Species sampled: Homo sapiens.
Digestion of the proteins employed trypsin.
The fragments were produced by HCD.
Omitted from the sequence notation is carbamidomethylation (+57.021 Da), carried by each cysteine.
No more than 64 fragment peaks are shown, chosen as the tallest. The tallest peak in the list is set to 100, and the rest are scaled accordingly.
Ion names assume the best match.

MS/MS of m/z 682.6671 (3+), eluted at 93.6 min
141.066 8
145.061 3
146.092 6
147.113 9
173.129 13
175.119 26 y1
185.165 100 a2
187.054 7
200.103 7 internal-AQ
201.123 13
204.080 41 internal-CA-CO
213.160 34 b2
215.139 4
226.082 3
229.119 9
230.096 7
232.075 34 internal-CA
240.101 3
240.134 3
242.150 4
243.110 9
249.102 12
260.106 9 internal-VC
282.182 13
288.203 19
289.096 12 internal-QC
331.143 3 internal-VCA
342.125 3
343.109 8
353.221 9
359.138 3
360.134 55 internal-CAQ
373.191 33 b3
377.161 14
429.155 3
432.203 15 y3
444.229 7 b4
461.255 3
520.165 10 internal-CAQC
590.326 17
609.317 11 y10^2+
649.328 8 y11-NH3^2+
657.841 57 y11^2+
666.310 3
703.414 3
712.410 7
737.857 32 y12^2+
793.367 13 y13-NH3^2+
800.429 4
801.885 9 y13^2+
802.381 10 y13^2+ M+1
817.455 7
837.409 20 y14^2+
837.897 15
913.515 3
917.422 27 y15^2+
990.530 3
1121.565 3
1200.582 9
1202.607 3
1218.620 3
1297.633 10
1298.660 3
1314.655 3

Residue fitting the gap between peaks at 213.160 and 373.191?
Spacing 160.031 -> cysteine (C) with carbamidomethylation, residue mass 160.031.

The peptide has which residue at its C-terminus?
R = arginine.

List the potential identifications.
LVCAQCPPGTFVQRPCR, firm

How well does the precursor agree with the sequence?
theoretical_mz=682.6659; error=+1.8 ppm.